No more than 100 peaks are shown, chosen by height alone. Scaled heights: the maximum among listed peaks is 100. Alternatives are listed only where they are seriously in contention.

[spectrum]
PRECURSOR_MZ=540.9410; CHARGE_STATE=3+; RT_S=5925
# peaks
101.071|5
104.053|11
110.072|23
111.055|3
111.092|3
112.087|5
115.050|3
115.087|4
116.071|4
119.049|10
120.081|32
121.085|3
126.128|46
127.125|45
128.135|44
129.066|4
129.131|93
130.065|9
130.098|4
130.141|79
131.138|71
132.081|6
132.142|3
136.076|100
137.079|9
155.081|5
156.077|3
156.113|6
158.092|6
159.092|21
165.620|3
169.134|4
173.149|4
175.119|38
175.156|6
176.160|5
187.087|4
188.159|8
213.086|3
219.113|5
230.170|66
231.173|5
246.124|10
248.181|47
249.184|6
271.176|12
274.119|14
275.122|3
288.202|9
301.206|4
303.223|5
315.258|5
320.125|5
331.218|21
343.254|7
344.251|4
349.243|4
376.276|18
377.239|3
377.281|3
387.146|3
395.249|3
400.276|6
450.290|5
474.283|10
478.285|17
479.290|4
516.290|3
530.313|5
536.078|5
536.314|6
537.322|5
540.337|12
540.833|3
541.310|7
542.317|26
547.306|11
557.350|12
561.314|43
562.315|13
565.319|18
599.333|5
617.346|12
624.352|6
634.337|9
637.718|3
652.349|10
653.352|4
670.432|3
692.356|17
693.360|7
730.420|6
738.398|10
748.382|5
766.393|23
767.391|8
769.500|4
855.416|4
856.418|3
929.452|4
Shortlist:
  [+229.1629]-TFSSNYMSWIR, probability 0.99
Modified residues: a TMT 6/10/11-plex tag on the N-terminus
Formula: C71[13C]4H110N17[15N]O20S
Precursor error: +2.6 ppm
Precursor neutral mass: 1619.801 Da
Residues whose order the peaks leave open: none
Peak assignments: 104.053: Imm-M, 112.087: Imm-R-NH3, 120.081: Imm-F, 121.085: Imm-F 13C, 126.128: reporter ion, 127.125: reporter ion, 128.135: reporter ion, 129.131: reporter ion, 130.141: reporter ion, 131.138: reporter ion, 132.142: reporter ion 13C, 136.076: Imm-Y, 137.079: Imm-Y 13C, 158.092: y(1)-NH3, 159.092: Imm-W, 175.119: y(1), 230.170: tag ion, 231.173: tag ion 13C, 246.124: internal SW-CO, 271.176: y(2)-NH3, 274.119: internal SW, 275.122: internal SW 13C, 288.202: y(2), 303.223: a(1), 331.218: b(1), 450.290: a(2), 474.283: y(3), 478.285: b(2), 479.290: b(2) 13C, 547.306: b(3)-H2O, 561.314: y(4), 562.315: y(4) 13C, 565.319: b(3), 624.352: a(4), 634.337: b(4)-H2O, 652.349: b(4), 653.352: b(4) 13C, 692.356: y(5), 693.360: y(5) 13C, 738.398: a(5), 748.382: b(5)-H2O, 766.393: b(5), 767.391: b(5) 13C, 855.416: y(6), 856.418: y(6) 13C, 929.452: b(6)

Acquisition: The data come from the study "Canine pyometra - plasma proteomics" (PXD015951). The biological source of the sample is Canis lupus familiaris. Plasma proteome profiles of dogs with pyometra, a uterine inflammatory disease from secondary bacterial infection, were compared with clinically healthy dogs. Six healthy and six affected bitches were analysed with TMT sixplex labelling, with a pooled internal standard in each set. The sample: material: blood plasma. The proteins underwent trypsin digestion. Source instrument: Q Exactive Plus.